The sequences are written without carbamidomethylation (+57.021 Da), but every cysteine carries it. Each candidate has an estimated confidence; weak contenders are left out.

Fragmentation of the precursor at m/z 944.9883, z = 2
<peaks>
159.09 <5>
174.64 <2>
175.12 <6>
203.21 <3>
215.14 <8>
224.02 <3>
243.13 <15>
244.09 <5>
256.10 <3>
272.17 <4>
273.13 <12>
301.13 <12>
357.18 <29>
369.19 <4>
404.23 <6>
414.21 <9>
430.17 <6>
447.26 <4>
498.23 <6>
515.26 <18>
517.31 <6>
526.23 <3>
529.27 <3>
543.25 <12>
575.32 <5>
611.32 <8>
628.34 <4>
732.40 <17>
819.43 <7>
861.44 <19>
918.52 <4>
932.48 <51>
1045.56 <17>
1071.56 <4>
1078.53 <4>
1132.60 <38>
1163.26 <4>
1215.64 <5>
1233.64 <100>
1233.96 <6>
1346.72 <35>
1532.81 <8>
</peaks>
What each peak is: y1 +R at 175.12; y3 +QT at 404.23; y4 +L at 517.31; y6 +SQ at 732.40; y7 +E at 861.44; y8 +A at 932.48; y9 +L at 1045.56; y10 +S at 1132.60; y11 +T at 1233.64; y12 +I at 1346.72; y13 +W at 1532.81; b2 +LE at 243.13; b3 +N at 357.18; b4 +W at 543.25; y5-NH3 at 628.34; y11-H2O at 1215.64; b4-NH3 at 526.23; a2 at 215.14; a4 at 515.26; internal EN at 244.09; internal NW-CO at 273.13; internal NW at 301.13; internal NWI at 414.21; internal ENW at 430.17; Imm-W at 159.09
Candidate sequences:
* LENWITSLAESQLQTR, 0.99
PTMs: none
Molecular formula: C82H133N23O28
Monoisotopic mass: 1887.9690 Da
Precursor error: -3.7 ppm
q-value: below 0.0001
Protein match: Signal transducer and activator of transcription 3 (STAT3, P40763)
Protein positions: 263-278
Species: Homo sapiens
Neutral mass: 1887.962 Da

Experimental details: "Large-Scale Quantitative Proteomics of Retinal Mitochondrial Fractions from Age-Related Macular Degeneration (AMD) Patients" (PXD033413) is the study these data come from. The sample derives from Homo sapiens. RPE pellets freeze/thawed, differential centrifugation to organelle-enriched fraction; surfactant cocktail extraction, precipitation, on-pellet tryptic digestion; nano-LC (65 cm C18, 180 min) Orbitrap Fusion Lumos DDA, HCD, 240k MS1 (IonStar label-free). Sample conditions: material: retinal pigment epithelium, organelle-enriched fraction; clinical group: early AMD (Minnesota Grading System stage 2). Proteolytic enzyme: trypsin. Instrument = Orbitrap Fusion Lumos.